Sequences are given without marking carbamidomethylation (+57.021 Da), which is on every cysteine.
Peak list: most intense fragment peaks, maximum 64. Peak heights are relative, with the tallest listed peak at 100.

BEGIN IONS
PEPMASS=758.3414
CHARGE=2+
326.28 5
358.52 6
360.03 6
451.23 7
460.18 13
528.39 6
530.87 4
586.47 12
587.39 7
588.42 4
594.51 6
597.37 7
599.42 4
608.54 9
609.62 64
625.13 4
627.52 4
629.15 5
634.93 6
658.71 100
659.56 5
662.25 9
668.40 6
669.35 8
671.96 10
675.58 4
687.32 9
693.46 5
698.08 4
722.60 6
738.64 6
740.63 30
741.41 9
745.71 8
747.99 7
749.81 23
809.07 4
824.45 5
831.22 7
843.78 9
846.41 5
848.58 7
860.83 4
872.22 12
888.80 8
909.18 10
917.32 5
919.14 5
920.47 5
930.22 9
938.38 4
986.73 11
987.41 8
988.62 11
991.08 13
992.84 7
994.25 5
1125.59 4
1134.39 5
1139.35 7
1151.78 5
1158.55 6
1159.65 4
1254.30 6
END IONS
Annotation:
* 586.47 = y5
* 671.96 = y11^2+
* 848.58 = y7
* 930.22 = b7
Call: (ac)-MESDYYVNLPSR, 0.85; alternatively something unlisted, 0.15
Calculated monoisotopic mass: 1514.6711 Da
Observed mass: 1514.668 Da
Order not fixed by the main ion series: E2-Y5, Y6-V7, N8-R12

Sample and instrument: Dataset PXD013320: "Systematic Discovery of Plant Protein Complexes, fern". Species of origin: Ceratopteris richardii. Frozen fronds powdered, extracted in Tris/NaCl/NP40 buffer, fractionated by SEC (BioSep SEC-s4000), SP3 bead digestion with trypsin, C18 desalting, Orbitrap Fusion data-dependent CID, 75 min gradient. Conditions of this sample: run type: fraction series; material: frond extract; extract: native extract, size exclusion chromatography. Digestion protease: trypsin. The data come from Orbitrap Fusion. Expect fragment mass errors of up to 0.5 m/z.